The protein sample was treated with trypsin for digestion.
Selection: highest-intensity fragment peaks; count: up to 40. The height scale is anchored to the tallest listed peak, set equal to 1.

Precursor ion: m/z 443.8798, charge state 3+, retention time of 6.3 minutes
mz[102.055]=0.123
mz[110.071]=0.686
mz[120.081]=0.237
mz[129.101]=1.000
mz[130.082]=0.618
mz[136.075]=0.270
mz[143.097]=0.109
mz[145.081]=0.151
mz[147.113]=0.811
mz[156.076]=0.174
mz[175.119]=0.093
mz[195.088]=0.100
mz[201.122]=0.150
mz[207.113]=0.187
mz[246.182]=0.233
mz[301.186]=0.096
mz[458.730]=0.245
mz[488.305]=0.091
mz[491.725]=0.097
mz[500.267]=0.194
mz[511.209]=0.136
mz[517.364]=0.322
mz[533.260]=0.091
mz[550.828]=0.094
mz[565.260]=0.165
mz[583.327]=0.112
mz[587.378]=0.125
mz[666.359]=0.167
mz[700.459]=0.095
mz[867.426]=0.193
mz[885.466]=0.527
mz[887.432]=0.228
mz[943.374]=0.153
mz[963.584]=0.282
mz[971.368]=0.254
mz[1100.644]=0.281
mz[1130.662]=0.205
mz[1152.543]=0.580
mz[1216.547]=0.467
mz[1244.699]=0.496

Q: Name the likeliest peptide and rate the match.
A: LSFDHM(+15.99)AEHVK
ID confidence: confident, 99%

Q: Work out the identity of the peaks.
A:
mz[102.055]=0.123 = immonium E
mz[110.071]=0.686 = immonium H
mz[120.081]=0.237 = immonium F
mz[129.101]=1.000 = n/a
mz[130.082]=0.618 = n/a
mz[136.075]=0.270 = n/a
mz[143.097]=0.109 = n/a
mz[145.081]=0.151 = n/a
mz[147.113]=0.811 = y1
mz[156.076]=0.174 = n/a
mz[175.119]=0.093 = n/a
mz[195.088]=0.100 = n/a
mz[201.122]=0.150 = b2
mz[207.113]=0.187 = n/a
mz[246.182]=0.233 = y2
mz[301.186]=0.096 = n/a
mz[458.730]=0.245 = n/a
mz[488.305]=0.091 = n/a
mz[491.725]=0.097 = y8^2+
mz[500.267]=0.194 = n/a
mz[511.209]=0.136 = n/a
mz[517.364]=0.322 = n/a
mz[533.260]=0.091 = y9-64^2+
mz[550.828]=0.094 = n/a
mz[565.260]=0.165 = y9^2+
mz[583.327]=0.112 = y5
mz[587.378]=0.125 = n/a
mz[666.359]=0.167 = y6-64
mz[700.459]=0.095 = n/a
mz[867.426]=0.193 = y7
mz[885.466]=0.527 = n/a
mz[887.432]=0.228 = n/a
mz[943.374]=0.153 = n/a
mz[963.584]=0.282 = n/a
mz[971.368]=0.254 = n/a
mz[1100.644]=0.281 = n/a
mz[1130.662]=0.205 = n/a
mz[1152.543]=0.580 = y10-64
mz[1216.547]=0.467 = y10
mz[1244.699]=0.496 = n/a